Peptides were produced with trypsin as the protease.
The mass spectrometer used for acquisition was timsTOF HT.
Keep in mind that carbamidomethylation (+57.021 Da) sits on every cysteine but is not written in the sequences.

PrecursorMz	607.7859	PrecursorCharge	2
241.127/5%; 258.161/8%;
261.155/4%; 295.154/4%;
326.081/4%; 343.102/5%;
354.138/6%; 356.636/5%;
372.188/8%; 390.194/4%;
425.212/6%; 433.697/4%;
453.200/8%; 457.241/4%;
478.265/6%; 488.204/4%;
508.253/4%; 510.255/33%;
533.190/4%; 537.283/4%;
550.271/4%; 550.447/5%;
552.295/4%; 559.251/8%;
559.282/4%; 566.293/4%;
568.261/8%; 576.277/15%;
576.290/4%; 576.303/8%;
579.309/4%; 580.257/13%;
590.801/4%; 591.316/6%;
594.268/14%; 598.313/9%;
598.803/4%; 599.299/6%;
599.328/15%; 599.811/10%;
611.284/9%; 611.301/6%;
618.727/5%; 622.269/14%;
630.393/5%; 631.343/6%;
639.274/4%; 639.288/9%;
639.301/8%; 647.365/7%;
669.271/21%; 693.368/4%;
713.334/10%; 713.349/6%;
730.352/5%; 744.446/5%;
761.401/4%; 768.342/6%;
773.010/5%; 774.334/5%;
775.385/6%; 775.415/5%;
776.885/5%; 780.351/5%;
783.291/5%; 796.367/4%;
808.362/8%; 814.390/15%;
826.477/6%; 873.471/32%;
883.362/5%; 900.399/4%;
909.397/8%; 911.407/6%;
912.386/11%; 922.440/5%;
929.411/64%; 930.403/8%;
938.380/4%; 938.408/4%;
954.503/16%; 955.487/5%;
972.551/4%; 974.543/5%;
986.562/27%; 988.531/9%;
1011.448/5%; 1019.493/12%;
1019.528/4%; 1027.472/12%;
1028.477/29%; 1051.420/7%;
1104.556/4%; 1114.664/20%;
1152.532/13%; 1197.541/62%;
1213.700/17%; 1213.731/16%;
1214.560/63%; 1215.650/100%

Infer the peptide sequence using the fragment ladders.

Neutral mass 1213.557 Da (precursor m/z 607.7859, 2+).

Start at 19.018 (water plus a proton) and follow the y series from the C-terminus:
y2 261.155: +242.137 = a gap consistent with E + L/I, or K + N
y3 390.194: +129.039 = E
y4 576.277: +186.083 = W
y5 713.334: +137.057 = H
y6 814.390: +101.056 = T
y7 929.411: +115.021 = D
y8 1028.477: +99.066 = V
Spacing between the final y ion and MH+: 186.09 = W

Combined: WVDTHWE(242.137 Da). These steps give only the mass of each gap.

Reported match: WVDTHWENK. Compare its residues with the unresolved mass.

242.137 Da is NK, whose residues add up to 242.138.
Calculated mass 1213.552 Da; observed 1213.557 Da.

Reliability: almost certain
Marked peaks:
ion	m/z
a2	258.161
y2	261.155
y3-H2O	372.188
y3	390.194
y4-NH3	559.251
y4	576.277
b5	639.288
y5	713.334
y6-H2O	796.367
y6	814.390
y7-H2O	911.407
y7-NH3	912.386
y7	929.411
y8-NH3	1011.448
y8	1028.477
b8-NH3	1051.420
prec	1214.560